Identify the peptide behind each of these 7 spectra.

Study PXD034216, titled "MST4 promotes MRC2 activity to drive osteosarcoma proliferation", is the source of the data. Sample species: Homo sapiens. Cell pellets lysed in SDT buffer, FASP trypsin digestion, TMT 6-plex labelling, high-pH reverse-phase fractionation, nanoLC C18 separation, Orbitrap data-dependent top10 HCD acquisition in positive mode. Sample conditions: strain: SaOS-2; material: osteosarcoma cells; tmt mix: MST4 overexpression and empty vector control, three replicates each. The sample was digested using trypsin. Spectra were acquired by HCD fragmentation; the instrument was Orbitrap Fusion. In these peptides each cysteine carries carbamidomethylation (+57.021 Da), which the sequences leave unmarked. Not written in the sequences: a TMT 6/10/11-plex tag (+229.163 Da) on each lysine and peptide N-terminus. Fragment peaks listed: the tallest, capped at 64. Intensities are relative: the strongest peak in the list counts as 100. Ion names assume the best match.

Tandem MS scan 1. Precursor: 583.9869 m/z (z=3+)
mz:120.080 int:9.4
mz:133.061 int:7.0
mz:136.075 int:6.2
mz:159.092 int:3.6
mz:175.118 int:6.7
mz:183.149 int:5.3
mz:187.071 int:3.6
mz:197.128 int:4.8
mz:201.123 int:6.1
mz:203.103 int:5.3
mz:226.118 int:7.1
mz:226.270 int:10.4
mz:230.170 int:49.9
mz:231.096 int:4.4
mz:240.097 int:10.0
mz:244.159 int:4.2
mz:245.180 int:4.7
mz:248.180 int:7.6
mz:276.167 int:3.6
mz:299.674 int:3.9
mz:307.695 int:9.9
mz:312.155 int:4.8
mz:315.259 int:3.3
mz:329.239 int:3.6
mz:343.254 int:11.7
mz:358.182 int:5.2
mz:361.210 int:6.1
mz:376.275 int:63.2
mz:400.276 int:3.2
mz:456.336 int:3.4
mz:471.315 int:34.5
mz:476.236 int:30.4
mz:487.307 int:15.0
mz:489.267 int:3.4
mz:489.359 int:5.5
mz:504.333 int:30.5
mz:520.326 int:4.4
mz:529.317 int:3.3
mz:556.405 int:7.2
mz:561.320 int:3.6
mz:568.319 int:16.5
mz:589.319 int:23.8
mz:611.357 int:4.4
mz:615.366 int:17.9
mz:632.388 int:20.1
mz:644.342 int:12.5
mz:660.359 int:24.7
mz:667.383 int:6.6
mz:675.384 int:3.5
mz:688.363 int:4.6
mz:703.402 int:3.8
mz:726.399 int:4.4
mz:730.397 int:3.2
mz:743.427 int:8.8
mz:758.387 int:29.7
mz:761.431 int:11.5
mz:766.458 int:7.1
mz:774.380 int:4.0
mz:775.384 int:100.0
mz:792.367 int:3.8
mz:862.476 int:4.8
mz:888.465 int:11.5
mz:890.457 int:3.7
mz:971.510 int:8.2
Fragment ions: 376.275 = y1 +K, 504.333 = y2 +Q, 632.388 = y3 +Q, 761.431 = y4 +E, 862.476 = y5 +T, 361.210 = b1 +M, 476.236 = b2 +D, 589.319 = b3 +L, 660.359 = b4 +A, 775.384 = b5 +D, 888.465 = b6 +L, 487.307 = y2-NH3, 244.159 = y2-NH3++, 615.366 = y3-NH3, 743.427 = y4-H2O, 971.510 = b7-H2O, 561.320 = a3, 187.071 = internal AD, 203.103 = internal TE-CO, 231.096 = internal TE, 230.170 = intact tag
Best match: MDLADLTEQQK 99%
Molecular formula: C69[13C]8H130N16[15N]2O25S | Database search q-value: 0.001 | Protein: Mitochondrial ribosome-associated GTPase 1 (MTG1, Q9BT17)

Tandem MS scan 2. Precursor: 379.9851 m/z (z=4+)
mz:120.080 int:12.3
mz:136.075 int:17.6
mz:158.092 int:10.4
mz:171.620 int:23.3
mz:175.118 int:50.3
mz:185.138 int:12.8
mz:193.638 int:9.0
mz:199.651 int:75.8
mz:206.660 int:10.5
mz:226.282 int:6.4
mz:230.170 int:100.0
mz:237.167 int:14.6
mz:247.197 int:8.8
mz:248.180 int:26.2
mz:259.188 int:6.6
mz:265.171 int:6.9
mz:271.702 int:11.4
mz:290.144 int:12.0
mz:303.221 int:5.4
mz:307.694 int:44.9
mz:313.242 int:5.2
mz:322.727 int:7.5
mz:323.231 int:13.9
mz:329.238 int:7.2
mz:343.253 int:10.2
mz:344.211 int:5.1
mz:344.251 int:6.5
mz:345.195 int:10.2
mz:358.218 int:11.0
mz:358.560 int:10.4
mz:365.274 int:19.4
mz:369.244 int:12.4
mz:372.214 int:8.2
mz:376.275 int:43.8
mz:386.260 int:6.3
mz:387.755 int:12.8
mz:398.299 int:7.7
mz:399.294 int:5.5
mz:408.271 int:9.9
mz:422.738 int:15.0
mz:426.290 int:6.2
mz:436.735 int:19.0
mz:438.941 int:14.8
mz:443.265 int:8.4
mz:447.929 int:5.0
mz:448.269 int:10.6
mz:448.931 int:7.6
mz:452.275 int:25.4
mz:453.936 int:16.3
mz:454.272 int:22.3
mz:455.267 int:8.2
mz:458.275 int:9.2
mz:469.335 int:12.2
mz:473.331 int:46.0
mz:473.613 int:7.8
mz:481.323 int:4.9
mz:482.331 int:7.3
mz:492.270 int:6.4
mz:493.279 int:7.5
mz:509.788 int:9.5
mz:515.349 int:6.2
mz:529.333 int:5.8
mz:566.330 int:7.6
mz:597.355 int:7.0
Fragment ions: 175.118 = y1 +R, 323.231 = y3++ +LK, 387.755 = y4++ +E, 452.275 = y5++ +E, 509.788 = y6++ +D, 566.330 = y7++ +L, 193.638 = b1++ +R, 307.694 = b3++ +LD, 372.214 = b4++ +E, 436.735 = b5++ +E, 493.279 = b6++ +L, 448.269 = b7+++ +K, 158.092 = y1-NH3, 515.349 = y2-NH3, 443.265 = y5-H2O++, 482.331 = b2-NH3, 597.355 = b3-NH3, 230.170 = intact tag
Best match: RLDEELKR 99%
Molecular formula: C60[13C]8H119N17[15N]2O19 | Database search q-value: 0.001 | Protein: Proline-rich protein 12 (PRR12, Q9ULL5)

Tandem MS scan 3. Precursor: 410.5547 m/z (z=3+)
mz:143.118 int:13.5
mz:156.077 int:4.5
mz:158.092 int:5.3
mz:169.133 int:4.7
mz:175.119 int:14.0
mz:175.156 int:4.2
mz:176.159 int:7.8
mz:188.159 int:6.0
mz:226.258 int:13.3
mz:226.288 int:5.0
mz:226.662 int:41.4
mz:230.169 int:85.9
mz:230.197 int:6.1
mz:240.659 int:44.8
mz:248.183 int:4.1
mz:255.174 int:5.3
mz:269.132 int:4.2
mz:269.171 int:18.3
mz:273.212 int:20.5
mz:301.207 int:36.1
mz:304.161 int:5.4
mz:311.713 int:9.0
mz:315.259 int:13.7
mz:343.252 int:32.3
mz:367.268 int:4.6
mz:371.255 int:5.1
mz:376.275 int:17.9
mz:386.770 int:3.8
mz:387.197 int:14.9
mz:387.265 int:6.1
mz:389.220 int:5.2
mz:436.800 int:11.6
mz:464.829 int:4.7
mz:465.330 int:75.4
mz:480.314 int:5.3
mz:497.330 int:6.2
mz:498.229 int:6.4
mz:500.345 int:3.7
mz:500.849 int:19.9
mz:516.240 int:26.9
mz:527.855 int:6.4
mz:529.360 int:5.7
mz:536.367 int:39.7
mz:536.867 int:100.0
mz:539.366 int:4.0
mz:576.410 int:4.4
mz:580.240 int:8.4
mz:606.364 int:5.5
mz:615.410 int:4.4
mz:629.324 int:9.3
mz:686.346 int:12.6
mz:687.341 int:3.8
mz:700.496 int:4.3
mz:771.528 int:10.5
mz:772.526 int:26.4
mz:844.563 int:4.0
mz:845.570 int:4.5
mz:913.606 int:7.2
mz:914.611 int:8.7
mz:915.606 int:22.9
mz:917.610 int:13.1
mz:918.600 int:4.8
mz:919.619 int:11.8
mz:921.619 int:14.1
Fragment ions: 175.119 = y1 +R, 304.161 = y2 +E, 580.240 = y4 +EM[Oxidation], 343.252 = b1 +L, 480.314 = b2 +H, 240.659 = b2++, 269.171 = b3++ +G, 158.092 = y1-NH3, 387.197 = y3-CH4SO, 516.240 = y4-CH4SO, 629.324 = y5-CH4SO, 686.346 = y6-CH4SO, 315.259 = a1, 389.220 = p-CH4SO+++, 230.169 = intact tag
Best match: LHGLEM[Oxidation]ER 98%
Molecular formula: C49[13C]4H89N14[15N]O16S | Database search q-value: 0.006 | Protein: Kinesin-like protein KIFC1 (KIFC1, Q9BW19)

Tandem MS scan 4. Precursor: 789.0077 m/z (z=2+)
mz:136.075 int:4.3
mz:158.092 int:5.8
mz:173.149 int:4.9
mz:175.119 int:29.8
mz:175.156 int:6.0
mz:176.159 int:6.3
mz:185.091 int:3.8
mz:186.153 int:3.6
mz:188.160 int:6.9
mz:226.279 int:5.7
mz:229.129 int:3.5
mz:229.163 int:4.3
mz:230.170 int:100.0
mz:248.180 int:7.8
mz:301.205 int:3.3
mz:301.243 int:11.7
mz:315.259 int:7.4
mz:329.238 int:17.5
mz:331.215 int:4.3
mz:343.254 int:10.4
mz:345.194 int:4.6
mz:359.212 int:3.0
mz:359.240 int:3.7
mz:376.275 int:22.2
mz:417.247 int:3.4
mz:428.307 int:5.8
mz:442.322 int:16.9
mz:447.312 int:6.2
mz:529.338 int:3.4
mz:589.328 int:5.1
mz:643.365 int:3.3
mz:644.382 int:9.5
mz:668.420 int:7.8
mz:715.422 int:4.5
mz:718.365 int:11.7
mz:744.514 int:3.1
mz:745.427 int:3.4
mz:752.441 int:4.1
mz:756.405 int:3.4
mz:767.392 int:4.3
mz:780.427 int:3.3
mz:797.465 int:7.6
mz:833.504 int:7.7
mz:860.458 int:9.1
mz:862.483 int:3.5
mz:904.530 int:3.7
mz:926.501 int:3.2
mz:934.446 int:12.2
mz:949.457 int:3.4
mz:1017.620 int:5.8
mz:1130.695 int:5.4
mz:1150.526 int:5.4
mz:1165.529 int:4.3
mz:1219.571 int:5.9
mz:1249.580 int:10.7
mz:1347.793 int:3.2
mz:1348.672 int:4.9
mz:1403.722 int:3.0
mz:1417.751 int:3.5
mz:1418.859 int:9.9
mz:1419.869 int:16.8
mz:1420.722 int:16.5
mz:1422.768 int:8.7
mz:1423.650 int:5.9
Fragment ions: 376.275 = y1 +K, 447.312 = y2 +A, 744.514 = y5 +AII, 833.504 = b3 +MKD, 904.530 = b4 +A, 1017.620 = b5 +I, 1130.695 = b6 +I, 230.170 = intact tag
Best match: MKDAIIAK 90%
Molecular formula: C63[13C]12H132N13[15N]3O17S | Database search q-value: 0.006 | Protein: Programmed cell death 6-interacting protein (PDCD6IP, Q8WUM4)

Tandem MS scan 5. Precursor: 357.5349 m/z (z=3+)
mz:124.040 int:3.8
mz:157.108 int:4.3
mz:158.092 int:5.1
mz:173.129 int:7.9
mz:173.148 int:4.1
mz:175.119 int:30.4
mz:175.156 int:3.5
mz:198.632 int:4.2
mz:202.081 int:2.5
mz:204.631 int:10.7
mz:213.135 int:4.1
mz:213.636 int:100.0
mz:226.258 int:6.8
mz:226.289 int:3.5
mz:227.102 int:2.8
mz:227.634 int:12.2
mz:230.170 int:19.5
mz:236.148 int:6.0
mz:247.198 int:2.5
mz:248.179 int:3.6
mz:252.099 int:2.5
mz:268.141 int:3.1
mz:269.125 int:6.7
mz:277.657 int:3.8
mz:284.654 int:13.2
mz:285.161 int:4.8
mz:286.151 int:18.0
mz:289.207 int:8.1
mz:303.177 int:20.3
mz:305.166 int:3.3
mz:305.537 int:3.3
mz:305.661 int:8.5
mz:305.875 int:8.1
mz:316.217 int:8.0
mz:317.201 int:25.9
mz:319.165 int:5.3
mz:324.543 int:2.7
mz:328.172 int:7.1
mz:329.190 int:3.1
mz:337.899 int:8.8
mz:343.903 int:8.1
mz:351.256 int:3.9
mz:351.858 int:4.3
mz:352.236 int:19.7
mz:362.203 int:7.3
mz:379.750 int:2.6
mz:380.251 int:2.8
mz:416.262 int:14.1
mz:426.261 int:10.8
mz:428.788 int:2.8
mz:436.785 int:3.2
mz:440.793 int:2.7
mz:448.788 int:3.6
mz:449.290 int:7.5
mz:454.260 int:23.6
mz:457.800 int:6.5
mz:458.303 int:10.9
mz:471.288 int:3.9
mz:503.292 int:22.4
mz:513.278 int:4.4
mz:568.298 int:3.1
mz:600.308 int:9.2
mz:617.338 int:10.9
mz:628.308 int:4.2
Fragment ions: 175.119 = y1 +R, 303.177 = y2 +Q, 416.262 = y3 +L, 503.292 = y4 +S, 617.338 = y5 +N, 317.201 = b1 +S, 454.260 = b2 +H, 227.634 = b2++, 568.298 = b3 +N, 284.654 = b3++, 328.172 = b4++ +S, 157.108 = y1-H2O, 158.092 = y1-NH3, 286.151 = y2-NH3, 600.308 = y5-NH3, 319.165 = b4-H2O++, 289.207 = a1, 426.261 = a2, 351.858 = p-NH3+++, 202.081 = internal NS, 230.170 = intact tag
Best match: SHNSLQR 99%
Molecular formula: C41[13C]4H76N15[15N]O14 | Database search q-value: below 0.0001 | Protein: DNA primase small subunit (PRIM1, P49642)

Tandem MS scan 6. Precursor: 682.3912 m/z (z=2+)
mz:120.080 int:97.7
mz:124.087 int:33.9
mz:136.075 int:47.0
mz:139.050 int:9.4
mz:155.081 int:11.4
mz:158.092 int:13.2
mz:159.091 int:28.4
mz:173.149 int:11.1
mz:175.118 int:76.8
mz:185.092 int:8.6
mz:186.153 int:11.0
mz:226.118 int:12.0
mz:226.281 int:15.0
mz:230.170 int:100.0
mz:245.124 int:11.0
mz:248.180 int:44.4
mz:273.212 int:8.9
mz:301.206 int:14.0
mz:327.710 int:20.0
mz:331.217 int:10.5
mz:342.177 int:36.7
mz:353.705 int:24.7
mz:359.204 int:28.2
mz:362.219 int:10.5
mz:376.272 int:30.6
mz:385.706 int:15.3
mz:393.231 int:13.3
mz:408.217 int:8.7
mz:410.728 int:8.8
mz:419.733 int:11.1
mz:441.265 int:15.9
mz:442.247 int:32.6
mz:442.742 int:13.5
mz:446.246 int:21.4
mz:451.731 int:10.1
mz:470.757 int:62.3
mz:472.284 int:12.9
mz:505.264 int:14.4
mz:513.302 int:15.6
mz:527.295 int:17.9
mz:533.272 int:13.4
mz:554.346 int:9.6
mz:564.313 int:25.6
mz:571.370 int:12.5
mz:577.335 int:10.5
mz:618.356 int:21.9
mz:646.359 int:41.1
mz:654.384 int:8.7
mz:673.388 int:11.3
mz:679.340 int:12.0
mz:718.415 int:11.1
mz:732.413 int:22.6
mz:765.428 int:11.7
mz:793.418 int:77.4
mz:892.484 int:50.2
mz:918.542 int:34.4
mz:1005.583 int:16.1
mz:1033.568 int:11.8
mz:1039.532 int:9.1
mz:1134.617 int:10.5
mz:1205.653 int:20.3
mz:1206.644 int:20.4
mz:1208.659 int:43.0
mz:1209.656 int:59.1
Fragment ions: 175.118 = y1 +R, 359.204 = y3 +PS, 472.284 = y4 +L, 718.415 = y6 +FV, 918.542 = y8 +SL, 1033.568 = y9 +D, 331.217 = b1 +T, 446.246 = b2 +D, 533.272 = b3 +S, 646.359 = b4 +L, 793.418 = b5 +F, 892.484 = b6 +V, 1005.583 = b7 +L, 158.092 = y1-NH3, 245.124 = y2-NH3, 342.177 = y3-NH3, 765.428 = a5, 673.388 = p-H2O++, 120.080 = imm. F, 230.170 = intact tag
Best match: TDSLFVLPSR 99%
Molecular formula: C59[13C]4H103N14[15N]O18 | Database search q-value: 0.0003 | Protein: E3 ubiquitin-protein ligase RBBP6 (RBBP6, Q7Z6E9)

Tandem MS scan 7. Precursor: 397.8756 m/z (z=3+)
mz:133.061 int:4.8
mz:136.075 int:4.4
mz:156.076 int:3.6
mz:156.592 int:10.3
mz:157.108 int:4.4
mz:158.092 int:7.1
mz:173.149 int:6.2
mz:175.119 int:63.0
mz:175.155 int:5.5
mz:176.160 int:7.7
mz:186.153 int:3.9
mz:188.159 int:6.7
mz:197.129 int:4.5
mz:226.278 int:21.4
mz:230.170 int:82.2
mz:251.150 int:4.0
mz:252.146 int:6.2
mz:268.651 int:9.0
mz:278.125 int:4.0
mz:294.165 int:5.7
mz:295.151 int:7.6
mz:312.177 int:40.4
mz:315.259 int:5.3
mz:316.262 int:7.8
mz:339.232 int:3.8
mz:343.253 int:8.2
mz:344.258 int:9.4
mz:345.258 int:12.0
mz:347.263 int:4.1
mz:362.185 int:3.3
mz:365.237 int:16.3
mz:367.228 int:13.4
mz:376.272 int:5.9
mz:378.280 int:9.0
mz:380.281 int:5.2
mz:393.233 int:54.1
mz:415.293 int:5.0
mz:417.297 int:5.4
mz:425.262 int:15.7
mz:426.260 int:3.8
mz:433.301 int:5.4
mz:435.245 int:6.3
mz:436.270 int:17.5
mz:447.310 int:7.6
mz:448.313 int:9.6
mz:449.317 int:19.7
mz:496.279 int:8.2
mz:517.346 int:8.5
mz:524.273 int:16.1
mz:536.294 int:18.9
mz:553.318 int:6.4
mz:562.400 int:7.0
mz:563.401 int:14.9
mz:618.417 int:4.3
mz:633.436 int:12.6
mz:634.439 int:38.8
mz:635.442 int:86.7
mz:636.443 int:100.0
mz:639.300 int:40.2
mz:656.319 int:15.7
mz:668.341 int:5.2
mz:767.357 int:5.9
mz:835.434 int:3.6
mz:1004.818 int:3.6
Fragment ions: 175.119 = y1 +R, 312.177 = y2 +H, 156.592 = y2++, 425.262 = y3 +L, 553.318 = y4 +Q, 668.341 = y5 +D, 393.233 = b1 +Y, 524.273 = b2 +M, 639.300 = b3 +D, 767.357 = b4 +Q, 157.108 = y1-H2O, 158.092 = y1-NH3, 294.165 = y2-H2O, 295.151 = y2-NH3, 536.294 = y4-NH3, 268.651 = y4-NH3++, 365.237 = a1, 496.279 = a2, 136.075 = imm. Y, 230.170 = intact tag
Best match: YMDQLHR 99%
Molecular formula: C49[13C]4H83N14[15N]O14S | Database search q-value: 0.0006 | Protein: Ubiquitin carboxyl-terminal hydrolase 12 (USP12, O75317)